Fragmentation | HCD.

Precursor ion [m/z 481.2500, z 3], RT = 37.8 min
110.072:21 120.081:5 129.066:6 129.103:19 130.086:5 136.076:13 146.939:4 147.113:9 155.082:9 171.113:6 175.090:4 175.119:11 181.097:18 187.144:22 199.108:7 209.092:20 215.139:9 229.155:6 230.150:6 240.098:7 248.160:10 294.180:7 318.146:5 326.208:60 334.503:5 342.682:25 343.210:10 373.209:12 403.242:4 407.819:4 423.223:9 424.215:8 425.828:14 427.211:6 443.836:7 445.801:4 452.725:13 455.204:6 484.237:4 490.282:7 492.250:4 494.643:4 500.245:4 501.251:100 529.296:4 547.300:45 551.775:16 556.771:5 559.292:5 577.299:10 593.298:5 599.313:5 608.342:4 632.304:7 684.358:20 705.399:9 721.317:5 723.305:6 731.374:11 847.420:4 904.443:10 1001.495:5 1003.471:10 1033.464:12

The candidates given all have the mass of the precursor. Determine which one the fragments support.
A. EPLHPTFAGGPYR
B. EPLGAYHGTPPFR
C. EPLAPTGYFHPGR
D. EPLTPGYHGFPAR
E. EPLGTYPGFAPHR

Answer: D, EPLTPGYHGFPAR. Compare the matched b and y ions: 3 for A, 2 for B, 2 for C, 13 for D and 4 for E.

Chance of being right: 90%
Explained peaks: [(501.251, "y9++"), (547.300, "y5"), (342.682, "y6++"), (187.144, "internal-LT-CO"), (110.072, "imm. H"), (684.358, "y6"), (209.092, "b2-H2O"), (551.775, "y10++"), (136.076, "imm. Y"), (452.725, "y8++"), (175.119, "y1"), (904.443, "y8"), (577.299, "b6-H2O"), (343.210, "y3"), (215.139, "internal-LT"), (155.082, "internal-PG"), (423.223, "b4-H2O"), (424.215, "y7++"), (490.282, "y4"), (199.108, "a2"), (455.204, "internal-PGYH"), (318.146, "internal-PGY"), (120.081, "imm. F"), (1001.495, "y9"), (599.313, "y11-H2O++"), (847.420, "y7")]